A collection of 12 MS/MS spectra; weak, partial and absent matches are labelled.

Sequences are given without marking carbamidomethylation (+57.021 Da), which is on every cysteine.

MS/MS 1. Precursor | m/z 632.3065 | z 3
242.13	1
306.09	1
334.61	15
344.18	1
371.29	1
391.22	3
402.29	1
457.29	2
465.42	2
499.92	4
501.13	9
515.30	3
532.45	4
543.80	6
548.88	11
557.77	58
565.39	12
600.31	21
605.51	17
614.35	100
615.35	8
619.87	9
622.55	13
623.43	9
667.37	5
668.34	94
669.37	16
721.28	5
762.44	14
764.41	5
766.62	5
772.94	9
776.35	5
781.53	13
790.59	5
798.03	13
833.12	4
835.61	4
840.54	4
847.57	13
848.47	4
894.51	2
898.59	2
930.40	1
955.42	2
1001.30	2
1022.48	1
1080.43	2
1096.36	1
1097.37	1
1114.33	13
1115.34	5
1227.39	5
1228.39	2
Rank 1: SGMSHEEDQLIPNLYR(+6)
Confidence: firm, 99%
Mods: a heavy SILAC label on R16
Fragment matches: {"334.61": "y5^2", "391.22": "y6^2", "501.13": "b9^2", "548.88": "b10-H2O^2", "557.77": "b10^2", "614.35": "b11^2", "668.34": "y5", "669.37": "y5 M+1", "764.41": "y6-NH3", "776.35": "b14^2", "781.53": "y6", "894.51": "y7", "1001.30": "b9", "1022.48": "y8", "1114.33": "b10", "1115.34": "b10 M+1", "1227.39": "b11", "1228.39": "b11 M+1"}

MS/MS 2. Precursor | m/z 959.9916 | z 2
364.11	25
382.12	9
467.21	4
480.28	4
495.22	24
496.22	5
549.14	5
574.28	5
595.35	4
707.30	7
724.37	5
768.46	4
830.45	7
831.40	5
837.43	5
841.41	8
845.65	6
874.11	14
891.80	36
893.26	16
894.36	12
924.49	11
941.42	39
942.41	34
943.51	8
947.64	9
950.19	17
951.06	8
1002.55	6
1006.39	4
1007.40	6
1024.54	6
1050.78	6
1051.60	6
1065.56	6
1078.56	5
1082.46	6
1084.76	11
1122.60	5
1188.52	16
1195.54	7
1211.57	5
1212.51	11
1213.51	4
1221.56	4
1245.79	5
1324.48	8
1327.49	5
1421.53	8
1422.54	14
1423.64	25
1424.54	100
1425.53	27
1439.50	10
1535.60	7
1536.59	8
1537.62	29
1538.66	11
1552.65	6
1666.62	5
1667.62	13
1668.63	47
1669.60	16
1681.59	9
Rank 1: HLMLPDFDLLEDIESK(+4)
Confidence: firm, 99%
Mods: a SILAC label on K16
Fragment matches: {"364.11": "b3-H2O", "382.12": "b3", "467.21": "a4", "480.28": "y4", "495.22": "b4", "496.22": "b4 M+1", "574.28": "b5-H2O", "595.35": "y5", "707.30": "b6", "724.37": "y6", "837.43": "y7", "841.41": "b14^2", "891.80": "y15^2", "950.19": "y8", "1065.56": "y9", "1082.46": "b9", "1212.51": "y10", "1213.51": "y10 M+1", "1324.48": "b11", "1327.49": "y11", "1421.53": "b12-H2O", "1424.54": "y12", "1425.53": "y12 M+1", "1439.50": "b12", "1537.62": "y13", "1538.66": "y13 M+1", "1552.65": "b13", "1668.63": "y14", "1669.60": "y14 M+1", "1681.59": "b14"}

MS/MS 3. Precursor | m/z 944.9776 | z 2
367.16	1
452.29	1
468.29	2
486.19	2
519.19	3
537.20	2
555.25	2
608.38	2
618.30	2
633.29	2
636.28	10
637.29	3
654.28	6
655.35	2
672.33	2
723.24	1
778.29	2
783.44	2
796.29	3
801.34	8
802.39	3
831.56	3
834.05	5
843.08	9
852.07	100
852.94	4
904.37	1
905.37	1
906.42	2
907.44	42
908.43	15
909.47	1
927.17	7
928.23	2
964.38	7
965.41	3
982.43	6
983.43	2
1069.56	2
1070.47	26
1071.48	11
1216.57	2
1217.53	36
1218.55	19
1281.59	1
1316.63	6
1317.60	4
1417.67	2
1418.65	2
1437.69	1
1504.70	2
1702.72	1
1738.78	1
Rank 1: SVPTSTVFYPSDGVATEK(+4)
Confidence: firm, 99%
Mods: a SILAC label on K18
Fragment matches: {"367.16": "b4-H2O", "452.29": "y4", "555.25": "b6-H2O", "608.38": "y6", "654.28": "b7-H2O", "655.35": "b7-H2O M+1", "672.33": "b7", "801.34": "b8-H2O", "843.08": "y16-H2O^2", "852.07": "y16^2", "907.44": "y9", "908.43": "y9 M+1", "964.38": "b9-H2O", "965.41": "b9-H2O M+1", "982.43": "b9", "983.43": "b9 M+1", "1070.47": "y10", "1071.48": "y10 M+1", "1217.53": "y11", "1218.55": "y11 M+1", "1281.59": "b12", "1316.63": "y12", "1317.60": "y12 M+1", "1417.67": "y13", "1418.65": "y13 M+1", "1437.69": "b14", "1738.78": "b17"}

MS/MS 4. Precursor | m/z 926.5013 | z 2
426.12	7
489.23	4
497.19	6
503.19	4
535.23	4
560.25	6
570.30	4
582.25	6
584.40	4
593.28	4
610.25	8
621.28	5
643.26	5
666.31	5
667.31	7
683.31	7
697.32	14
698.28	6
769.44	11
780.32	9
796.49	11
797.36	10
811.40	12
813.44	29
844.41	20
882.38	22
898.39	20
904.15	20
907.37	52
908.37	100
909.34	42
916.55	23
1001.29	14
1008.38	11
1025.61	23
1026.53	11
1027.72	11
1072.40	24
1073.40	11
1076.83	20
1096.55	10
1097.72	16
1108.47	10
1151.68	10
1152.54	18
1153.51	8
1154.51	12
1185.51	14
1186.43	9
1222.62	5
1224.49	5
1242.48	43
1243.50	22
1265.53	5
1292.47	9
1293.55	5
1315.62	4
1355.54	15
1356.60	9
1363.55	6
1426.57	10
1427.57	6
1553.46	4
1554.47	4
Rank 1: PEAQALGLEVFHAGTALK
Confidence: firm, 99%
Mods: none | Termini: one end was not made by the enzyme
Fragment matches: {"426.12": "b4", "489.23": "y5", "497.19": "b5", "560.25": "y6", "582.25": "a6", "610.25": "b6", "667.31": "b7", "697.32": "y7", "698.28": "y7 M+1", "780.32": "b8", "813.44": "y16^2", "844.41": "y8", "1008.38": "b10", "1072.40": "y10", "1073.40": "y10 M+1", "1185.51": "y11", "1186.43": "y11 M+1", "1224.49": "y12-H2O", "1242.48": "y12", "1243.50": "y12 M+1", "1292.47": "b12", "1293.55": "b12 M+1", "1355.54": "y13", "1356.60": "y13 M+1", "1363.55": "b13", "1426.57": "y14", "1427.57": "y14 M+1"}

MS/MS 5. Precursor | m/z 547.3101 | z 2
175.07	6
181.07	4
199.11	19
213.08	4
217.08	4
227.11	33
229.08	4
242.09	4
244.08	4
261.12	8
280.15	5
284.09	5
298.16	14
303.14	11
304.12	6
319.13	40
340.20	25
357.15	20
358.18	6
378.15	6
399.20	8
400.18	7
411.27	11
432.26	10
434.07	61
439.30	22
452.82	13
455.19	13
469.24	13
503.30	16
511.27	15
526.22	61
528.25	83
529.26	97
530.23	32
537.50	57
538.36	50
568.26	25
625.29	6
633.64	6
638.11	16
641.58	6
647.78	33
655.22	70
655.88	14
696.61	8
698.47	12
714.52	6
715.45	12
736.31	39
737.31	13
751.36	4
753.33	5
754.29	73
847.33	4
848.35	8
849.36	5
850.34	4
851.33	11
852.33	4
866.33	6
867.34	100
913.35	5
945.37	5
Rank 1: LIIVEGCQR(+6)
Confidence: firm, 99%
Mods: a heavy SILAC label on R9
Fragment matches: {"181.07": "y1", "199.11": "a2", "227.11": "b2", "340.20": "b3", "411.27": "a4", "434.07": "y7^2", "439.30": "b4", "469.24": "y3", "526.22": "y4", "568.26": "b5", "625.29": "b6", "638.11": "y5-NH3", "655.22": "y5", "754.29": "y6", "867.34": "y7", "913.35": "b8"}

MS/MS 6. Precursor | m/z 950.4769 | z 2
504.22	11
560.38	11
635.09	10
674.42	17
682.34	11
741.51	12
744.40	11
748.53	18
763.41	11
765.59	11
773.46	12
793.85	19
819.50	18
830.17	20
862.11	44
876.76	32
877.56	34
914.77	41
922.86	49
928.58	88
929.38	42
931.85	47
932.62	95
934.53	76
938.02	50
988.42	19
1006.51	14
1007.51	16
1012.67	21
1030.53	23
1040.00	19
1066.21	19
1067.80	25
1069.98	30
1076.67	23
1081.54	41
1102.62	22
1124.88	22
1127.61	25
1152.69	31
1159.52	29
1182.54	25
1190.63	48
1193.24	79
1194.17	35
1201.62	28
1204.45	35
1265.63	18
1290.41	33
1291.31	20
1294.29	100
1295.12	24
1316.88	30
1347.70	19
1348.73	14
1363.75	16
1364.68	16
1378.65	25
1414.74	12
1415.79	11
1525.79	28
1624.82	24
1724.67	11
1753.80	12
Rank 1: (ac)-AYSEALAAFGNGALFVEK
Confidence: fair, 80%
Fragment matches: {"504.22": "y4-H2O", "748.53": "b7", "763.41": "y7", "819.50": "b8", "877.56": "y8", "934.53": "y9", "1081.54": "y10", "1152.69": "y11", "1265.63": "b13", "1378.65": "b14", "1525.79": "b15", "1624.82": "b16", "1753.80": "b17"}

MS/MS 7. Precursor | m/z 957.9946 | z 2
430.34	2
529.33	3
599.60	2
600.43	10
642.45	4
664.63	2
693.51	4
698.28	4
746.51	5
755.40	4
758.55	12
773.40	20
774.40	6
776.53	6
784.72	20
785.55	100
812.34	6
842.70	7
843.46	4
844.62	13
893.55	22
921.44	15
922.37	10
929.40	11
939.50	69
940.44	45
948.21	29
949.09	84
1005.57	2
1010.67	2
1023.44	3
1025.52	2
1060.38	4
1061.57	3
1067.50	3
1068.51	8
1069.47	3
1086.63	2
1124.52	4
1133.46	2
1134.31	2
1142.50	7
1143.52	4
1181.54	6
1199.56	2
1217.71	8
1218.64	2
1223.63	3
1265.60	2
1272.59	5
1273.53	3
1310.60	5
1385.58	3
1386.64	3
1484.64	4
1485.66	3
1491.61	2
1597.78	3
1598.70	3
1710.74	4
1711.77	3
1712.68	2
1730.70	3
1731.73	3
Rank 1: ETDLQELFR(+10)PFGSISR(+10)
Confidence: firm, 99%
Mods: a heavy SILAC label on R9 and a heavy SILAC label on R16
Fragment matches: {"529.33": "y5", "600.43": "y10^2", "698.28": "b6-H2O", "755.40": "y7-H2O", "773.40": "y7", "774.40": "y7 M+1", "785.55": "y13^2", "812.34": "b7-NH3", "893.55": "y15^2", "921.44": "y8-H2O", "922.37": "y8-H2O M+1", "939.50": "y8", "940.44": "y8 M+1", "949.09": "prec-H2O^2", "1068.51": "y9-H2O", "1086.63": "y9", "1124.52": "b9-H2O", "1142.50": "b9", "1143.52": "b9 M+1", "1181.54": "y10-H2O", "1199.56": "y10", "1310.60": "y11-H2O", "1386.64": "b11", "1730.70": "b15", "1731.73": "b15 M+1"}

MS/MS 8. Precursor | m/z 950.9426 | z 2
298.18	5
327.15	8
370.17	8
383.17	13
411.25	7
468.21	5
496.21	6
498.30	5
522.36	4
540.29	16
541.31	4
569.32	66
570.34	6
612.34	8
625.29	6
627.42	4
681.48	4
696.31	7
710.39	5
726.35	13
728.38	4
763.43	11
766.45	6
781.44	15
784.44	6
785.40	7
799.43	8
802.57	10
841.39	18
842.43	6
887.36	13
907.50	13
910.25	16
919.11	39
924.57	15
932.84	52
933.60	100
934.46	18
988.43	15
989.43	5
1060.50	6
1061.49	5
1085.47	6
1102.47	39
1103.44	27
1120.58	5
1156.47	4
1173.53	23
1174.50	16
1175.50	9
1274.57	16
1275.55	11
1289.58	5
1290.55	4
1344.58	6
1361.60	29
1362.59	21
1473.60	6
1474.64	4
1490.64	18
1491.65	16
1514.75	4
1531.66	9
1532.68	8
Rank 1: SPLIESTANM(ox)DNNQSQK(+8)
Confidence: firm, 99%
Mods: oxidation on M10 and a heavy SILAC label on K17
Fragment matches: {"298.18": "b3", "370.17": "y3", "383.17": "a4", "411.25": "b4", "498.30": "y4", "522.36": "b5-H2O", "540.29": "b5", "541.31": "b5 M+1", "612.34": "y5", "627.42": "b6", "681.48": "y12^2", "710.39": "b7-H2O", "726.35": "y6", "728.38": "b7", "781.44": "b8-H2O", "799.43": "b8", "802.57": "y14^2", "841.39": "y7", "842.43": "y7 M+1", "907.50": "y16^2", "988.43": "y8", "989.43": "y8 M+1", "1060.50": "b10", "1061.49": "b10 M+1", "1085.47": "y9-NH3", "1102.47": "y9", "1103.44": "y9 M+1", "1156.47": "y10-NH3", "1173.53": "y10", "1174.50": "y10 M+1", "1274.57": "y11", "1275.55": "y11 M+1", "1289.58": "b12", "1290.55": "b12 M+1", "1344.58": "y12-NH3", "1361.60": "y12", "1362.59": "y12 M+1", "1473.60": "y13-NH3", "1474.64": "y13-NH3 M+1", "1490.64": "y13", "1491.65": "y13 M+1", "1514.75": "b14-NH3", "1531.66": "b14", "1532.68": "b14 M+1"}

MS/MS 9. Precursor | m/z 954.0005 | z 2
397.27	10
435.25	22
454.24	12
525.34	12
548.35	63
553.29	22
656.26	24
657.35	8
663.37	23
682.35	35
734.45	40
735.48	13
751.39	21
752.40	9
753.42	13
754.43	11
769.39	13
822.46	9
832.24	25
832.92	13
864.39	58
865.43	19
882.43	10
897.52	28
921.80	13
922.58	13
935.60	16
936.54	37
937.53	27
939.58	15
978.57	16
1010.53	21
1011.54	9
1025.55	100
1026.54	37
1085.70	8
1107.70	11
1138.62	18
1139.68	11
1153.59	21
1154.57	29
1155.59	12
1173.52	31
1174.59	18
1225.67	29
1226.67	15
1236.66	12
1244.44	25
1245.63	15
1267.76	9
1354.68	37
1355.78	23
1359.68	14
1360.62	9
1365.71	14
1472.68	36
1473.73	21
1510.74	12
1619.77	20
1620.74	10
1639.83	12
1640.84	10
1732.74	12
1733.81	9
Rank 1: (+26)-IQEGVESLAGYADIFLR
Confidence: good, 90%
Mods: an acetaldehyde adduct on the N-terminus
Fragment matches: {"397.27": "b3", "435.25": "y3", "454.24": "b4", "525.34": "a5", "548.35": "y4", "553.29": "b5", "663.37": "y5", "682.35": "b6", "734.45": "y6", "735.48": "y6 M+1", "751.39": "b7-H2O", "769.39": "b7", "864.39": "b8-H2O", "882.43": "b8", "897.52": "y7", "1010.53": "b10", "1011.54": "b10 M+1", "1025.55": "y9", "1026.54": "y9 M+1", "1138.62": "y10", "1139.68": "y10 M+1", "1173.52": "b11", "1174.59": "b11 M+1", "1225.67": "y11", "1226.67": "y11 M+1", "1354.68": "y12", "1355.78": "y12 M+1", "1359.68": "b13", "1360.62": "b13 M+1", "1472.68": "b14", "1473.73": "b14 M+1", "1510.74": "y14", "1619.77": "b15", "1620.74": "b15 M+1", "1639.83": "y15", "1640.84": "y15 M+1", "1732.74": "b16", "1733.81": "b16 M+1"}

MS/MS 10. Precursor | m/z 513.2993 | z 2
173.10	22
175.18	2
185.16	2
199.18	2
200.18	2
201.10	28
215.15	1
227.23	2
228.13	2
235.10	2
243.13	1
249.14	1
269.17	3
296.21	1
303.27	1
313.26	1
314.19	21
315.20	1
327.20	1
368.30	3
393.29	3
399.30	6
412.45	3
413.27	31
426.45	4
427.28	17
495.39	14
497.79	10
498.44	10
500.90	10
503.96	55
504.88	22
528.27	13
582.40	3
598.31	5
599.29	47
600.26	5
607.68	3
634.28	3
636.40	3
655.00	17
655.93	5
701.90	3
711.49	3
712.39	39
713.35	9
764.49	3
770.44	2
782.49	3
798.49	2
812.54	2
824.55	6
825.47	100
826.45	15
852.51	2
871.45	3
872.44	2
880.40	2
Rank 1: TVLIACNVK(+8)
Confidence: firm, 99%
Mods: a heavy SILAC label on K9
Fragment matches: {"173.10": "a2", "201.10": "b2", "314.19": "b3", "368.30": "y3", "399.30": "a4", "413.27": "y7^2", "427.28": "b4", "498.44": "b5", "503.96": "prec-H2O^2", "528.27": "y4", "599.29": "y5", "600.26": "y5 M+1", "712.39": "y6", "713.35": "y6 M+1", "825.47": "y7", "826.45": "y7 M+1", "871.45": "b8", "872.44": "b8 M+1"}

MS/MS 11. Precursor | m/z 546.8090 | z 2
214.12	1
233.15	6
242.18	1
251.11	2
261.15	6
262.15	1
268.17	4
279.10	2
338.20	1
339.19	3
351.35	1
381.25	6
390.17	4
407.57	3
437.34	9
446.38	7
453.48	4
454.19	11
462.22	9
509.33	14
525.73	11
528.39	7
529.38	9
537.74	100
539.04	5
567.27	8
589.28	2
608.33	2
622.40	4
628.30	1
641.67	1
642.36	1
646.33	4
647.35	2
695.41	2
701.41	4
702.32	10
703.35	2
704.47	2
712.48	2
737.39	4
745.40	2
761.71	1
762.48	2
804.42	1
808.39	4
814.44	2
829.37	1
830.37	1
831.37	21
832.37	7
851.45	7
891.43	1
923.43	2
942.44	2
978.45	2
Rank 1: QINDIQLSR(+6)
Confidence: firm, 99%
Mods: a heavy SILAC label on R9
Fragment matches: {"251.11": "y2-NH3", "268.17": "y2", "339.19": "b3-NH3", "381.25": "y3", "454.19": "b4-NH3", "509.33": "y4", "537.74": "prec-H2O^2", "567.27": "b5-NH3", "622.40": "y5", "695.41": "b6-NH3", "712.48": "b6", "737.39": "y6", "808.39": "b7-NH3", "851.45": "y7"}

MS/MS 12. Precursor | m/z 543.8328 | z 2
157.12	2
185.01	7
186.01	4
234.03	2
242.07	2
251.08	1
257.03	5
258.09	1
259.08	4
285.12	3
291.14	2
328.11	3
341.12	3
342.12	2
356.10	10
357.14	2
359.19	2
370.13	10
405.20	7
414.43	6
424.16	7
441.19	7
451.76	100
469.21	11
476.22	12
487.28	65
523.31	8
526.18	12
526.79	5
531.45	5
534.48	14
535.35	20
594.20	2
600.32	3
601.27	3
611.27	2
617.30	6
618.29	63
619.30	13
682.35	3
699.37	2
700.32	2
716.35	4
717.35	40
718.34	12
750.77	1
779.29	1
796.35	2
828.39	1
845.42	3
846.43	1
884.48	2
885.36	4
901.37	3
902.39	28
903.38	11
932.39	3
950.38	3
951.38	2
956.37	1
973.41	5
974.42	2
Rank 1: IAGQVAAANK(+8)K(+8)
Confidence: firm, 99%
Mods: a heavy SILAC label on K10 and a heavy SILAC label on K11
Fragment matches: {"185.01": "b2", "242.07": "b3", "291.14": "y2", "370.13": "b4", "405.20": "y3", "441.19": "a5", "451.76": "y9^2", "469.21": "b5", "476.22": "y4", "487.28": "y10^2", "523.31": "b6-NH3", "534.48": "prec-H2O^2", "594.20": "b7-NH3", "600.32": "y6-H2O", "611.27": "b7", "618.29": "y6", "619.30": "y6 M+1", "682.35": "b8", "700.32": "y7-NH3", "717.35": "y7", "718.34": "y7 M+1", "796.35": "b9", "845.42": "y8", "846.43": "y8 M+1", "885.36": "y9-NH3", "902.39": "y9", "903.38": "y9 M+1", "932.39": "b10", "973.41": "y10", "974.42": "y10 M+1"}

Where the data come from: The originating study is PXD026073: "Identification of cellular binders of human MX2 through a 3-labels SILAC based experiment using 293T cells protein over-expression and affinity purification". Species of origin: Homo sapiens. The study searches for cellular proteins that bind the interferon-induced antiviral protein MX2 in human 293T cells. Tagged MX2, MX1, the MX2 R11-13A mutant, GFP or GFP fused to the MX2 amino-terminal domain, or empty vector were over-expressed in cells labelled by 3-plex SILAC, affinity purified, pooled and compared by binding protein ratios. Proteolytic enzyme: trypsin. The experiment used LTQ Orbitrap Velos as its mass spectrometer. Fragment m/z values are accurate only to about 0.5.